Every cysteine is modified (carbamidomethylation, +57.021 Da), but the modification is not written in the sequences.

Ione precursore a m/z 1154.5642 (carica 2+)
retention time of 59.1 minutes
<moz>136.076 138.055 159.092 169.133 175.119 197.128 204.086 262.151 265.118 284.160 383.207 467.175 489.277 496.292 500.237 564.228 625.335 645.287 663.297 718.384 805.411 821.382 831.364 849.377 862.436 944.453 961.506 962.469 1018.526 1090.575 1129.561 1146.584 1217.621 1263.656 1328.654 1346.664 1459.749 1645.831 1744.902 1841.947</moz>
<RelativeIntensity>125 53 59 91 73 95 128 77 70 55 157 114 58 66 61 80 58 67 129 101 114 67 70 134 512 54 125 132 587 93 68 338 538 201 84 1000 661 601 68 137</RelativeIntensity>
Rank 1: YTDSPVWIEAQGVGSGTANLSR
Probability correct: 99%
Competing matches: none
Elemental formula: C100H154N28O35
Monoisotopic mass: 2307.1131 Da
Precursor error: +0.3 ppm
Intensity explained: 93%
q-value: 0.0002
Residues whose order the peaks leave open: Y1-T2, D3-S4, G16-A18, N19-L20
Peak annotations:
ion	m/z
Imm-Y	136.076
Imm-W	159.092
PV-CO internal	169.133
y1	175.119
PV internal	197.128
y2	262.151
b2	265.118
SPV internal	284.160
PVW internal	383.207
b4	467.175
y4	489.277
PVWI internal	496.292
b5	564.228
PVWIE internal	625.335
b6-H2O	645.287
b6	663.297
y7	718.384
y8	805.411
a7	821.382
b7-H2O	831.364
b7	849.377
y9	862.436
b8-H2O	944.453
y10	961.506
b8	962.469
y11	1018.526
y12-NH3	1129.561
y12	1146.584
y13	1217.621
y14-H2O	1328.654
y14	1346.664
y15	1459.749
y16	1645.831
y17	1744.902
y18	1841.947

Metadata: Sample conditions: organism: Metallosphaera javensis and Candidatus Micrarchaeota ARM-1; material: whole cells; treatment: co-culture with symbiont ARM-1. Digestion of the proteins employed trypsin. Fragment spectra were generated by HCD and measured on Orbitrap Exploris 480.